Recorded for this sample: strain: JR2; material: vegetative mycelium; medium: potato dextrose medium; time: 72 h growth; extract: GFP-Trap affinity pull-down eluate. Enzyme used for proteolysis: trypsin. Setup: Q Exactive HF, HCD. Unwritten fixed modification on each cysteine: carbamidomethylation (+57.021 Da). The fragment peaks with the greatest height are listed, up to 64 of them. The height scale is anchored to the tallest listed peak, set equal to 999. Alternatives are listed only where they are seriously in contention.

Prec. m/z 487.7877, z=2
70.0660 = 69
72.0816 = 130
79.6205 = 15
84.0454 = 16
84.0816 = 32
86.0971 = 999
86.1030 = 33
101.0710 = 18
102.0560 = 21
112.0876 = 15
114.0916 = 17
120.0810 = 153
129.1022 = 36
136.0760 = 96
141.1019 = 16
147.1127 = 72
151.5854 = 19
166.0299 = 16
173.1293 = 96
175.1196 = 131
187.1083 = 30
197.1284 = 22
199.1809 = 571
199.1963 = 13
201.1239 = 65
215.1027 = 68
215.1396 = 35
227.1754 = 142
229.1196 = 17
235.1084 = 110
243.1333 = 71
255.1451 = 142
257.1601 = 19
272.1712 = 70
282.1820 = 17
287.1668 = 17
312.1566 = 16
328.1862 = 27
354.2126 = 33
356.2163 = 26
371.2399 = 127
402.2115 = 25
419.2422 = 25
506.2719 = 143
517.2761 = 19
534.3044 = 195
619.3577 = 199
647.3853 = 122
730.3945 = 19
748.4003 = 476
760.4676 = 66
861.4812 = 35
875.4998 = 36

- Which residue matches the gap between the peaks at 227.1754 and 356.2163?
  The match is glutamate (E): gap 129.0409, residue mass 129.0426.

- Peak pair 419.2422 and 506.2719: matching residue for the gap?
  Peak-to-peak difference 87.0297; matches serine (S), residue mass 87.0320.

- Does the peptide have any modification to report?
  None to report.

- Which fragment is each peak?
  86.10,L/I immonium
199.18,a2
748.40,y6
619.36,y5
120.08,F immonium
506.27,y4
255.15,y2-NH3
227.18,b2
175.12,y1
235.11,int SF
173.13,int LS-CO
243.13,int IE
272.17,y2
70.07,P immonium
201.12,int LS
215.14,int IE-CO
861.48,y7
356.22,b3
419.24,y3
402.21,y3-NH3
102.06,E immonium
730.39,y6-H2O
84.05,E-H2O immonium
112.09,R-NH3 immonium

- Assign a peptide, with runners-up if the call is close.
  IIELSFPR
Assignment confidence: 0.99

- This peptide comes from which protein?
  Importin N-terminal domain-containing protein (BJF96_g10137, A0AA45AH76), residues 173 to 180 (other genes whose proteins hold it: 1).

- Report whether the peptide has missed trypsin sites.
  Count: 0.